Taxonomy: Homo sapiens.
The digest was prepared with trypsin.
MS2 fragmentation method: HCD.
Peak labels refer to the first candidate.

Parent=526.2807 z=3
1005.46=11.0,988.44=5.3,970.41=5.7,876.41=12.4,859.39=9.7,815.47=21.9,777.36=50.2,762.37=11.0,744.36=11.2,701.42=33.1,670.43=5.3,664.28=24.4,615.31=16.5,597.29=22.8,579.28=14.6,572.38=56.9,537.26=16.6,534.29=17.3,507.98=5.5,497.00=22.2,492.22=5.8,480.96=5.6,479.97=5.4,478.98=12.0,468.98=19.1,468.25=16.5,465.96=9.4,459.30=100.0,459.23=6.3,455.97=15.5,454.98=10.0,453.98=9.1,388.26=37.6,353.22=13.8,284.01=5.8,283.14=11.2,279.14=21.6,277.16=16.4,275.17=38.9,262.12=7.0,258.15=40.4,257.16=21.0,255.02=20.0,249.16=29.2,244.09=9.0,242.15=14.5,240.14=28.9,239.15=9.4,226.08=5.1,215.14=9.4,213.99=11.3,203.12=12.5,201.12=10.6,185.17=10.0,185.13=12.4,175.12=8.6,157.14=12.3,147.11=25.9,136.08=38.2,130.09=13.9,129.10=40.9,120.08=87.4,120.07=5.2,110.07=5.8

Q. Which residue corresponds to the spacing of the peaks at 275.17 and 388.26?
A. Peak-to-peak difference 113.09; matches leucine or isoleucine (L/I), residue mass 113.08.

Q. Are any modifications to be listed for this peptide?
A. Nope.

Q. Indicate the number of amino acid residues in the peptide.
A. 13 residues long.

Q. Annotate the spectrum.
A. 147.11: y(1)+ +K | 275.17: y(2)+ +Q | 388.26: y(3)+ +I | 459.30: y(4)+ +A | 572.38: y(5)+ +L | 701.42: y(6)+ +E | 815.47: y(7)+ +N | 258.15: b(2)+ +EK | 615.31: b(5)+ +LDE | 762.37: b(6)+ +F | 876.41: b(7)+ +N | 1005.46: b(8)+ +E | 129.10: y(1)-H2O+ | 130.09: y(1)-NH3+ | 257.16: y(2)-H2O+ | 240.14: b(2)-H2O+ | 353.22: b(3)-H2O+ | 468.25: b(4)-H2O+ | 597.29: b(5)-H2O+ | 744.36: b(6)-H2O+ | 859.39: b(7)-NH3+ | 157.14: int. LA-CO | 185.13: int. LA | 226.08: int. NE-H2O | 242.15: int. IQ | 244.09: int. NE | 262.12: int. FN | 120.08: F immonium

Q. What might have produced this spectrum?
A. EKLDEFNELAIQK
Estimated confidence: high, 99%

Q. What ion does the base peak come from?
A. m/z 459.30 is y(4)+: the last 4 residues (AIQK), charge 1+.

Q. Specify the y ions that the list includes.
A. y1, y2, y3, y4, y5, y6 and y7.

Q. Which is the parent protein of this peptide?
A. Pericentrin (PCNT, O95613), residues 1538 to 1550.